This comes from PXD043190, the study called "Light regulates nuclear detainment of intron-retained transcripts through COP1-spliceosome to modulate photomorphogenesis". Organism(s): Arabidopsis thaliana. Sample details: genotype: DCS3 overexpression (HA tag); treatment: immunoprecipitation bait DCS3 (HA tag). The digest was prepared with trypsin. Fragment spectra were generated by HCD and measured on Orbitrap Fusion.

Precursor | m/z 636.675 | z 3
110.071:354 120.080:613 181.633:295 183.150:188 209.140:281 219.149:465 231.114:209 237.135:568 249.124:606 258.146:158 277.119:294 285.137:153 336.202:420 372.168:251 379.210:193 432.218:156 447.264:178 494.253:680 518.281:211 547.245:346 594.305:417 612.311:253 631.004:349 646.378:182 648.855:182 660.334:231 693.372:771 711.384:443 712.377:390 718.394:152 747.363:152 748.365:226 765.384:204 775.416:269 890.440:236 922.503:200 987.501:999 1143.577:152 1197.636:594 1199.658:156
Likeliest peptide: EFVVHVPLPDEKEIEK
Confidence: confident, 99%
Molecular formula: C88H138N20O27; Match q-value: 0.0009; Observed mass: 1907.003 Da; Residues whose order the peaks leave open: E1-F2, V3-H5, P7-L8, E13-K16
Labelled peaks:
| m/z | ion |
|---|---|
| 987.50 | y8+ |
| 693.37 | b6-H2O+ |
| 494.25 | y8++ |
| 120.08 | imm. F |
| 249.12 | a2+ |
| 1197.64 | y10+ |
| 237.14 | internal VH |
| 711.38 | b6+ |
| 336.20 | internal VVH |
| 594.31 | b5-H2O+ |
| 110.07 | imm. H |
| 631.00 | parent-NH3+++ |
| 277.12 | b2+ |
| 209.14 | internal VH-CO |
| 775.42 | y6+ |
| 612.31 | b5+ |
| 890.44 | y7+ |
| 518.28 | y4+ |
| 379.21 | y6-H2O++ |
| 646.38 | y5+ |
| 648.86 | y11++ |
| 258.15 | y2-H2O+ |
Likely also present: FVYAHFPINASIDGNNK/3 at m/z 636.32, with y4+ 432.22, y5+ 547.25, y6+ 660.33, y7+ 747.36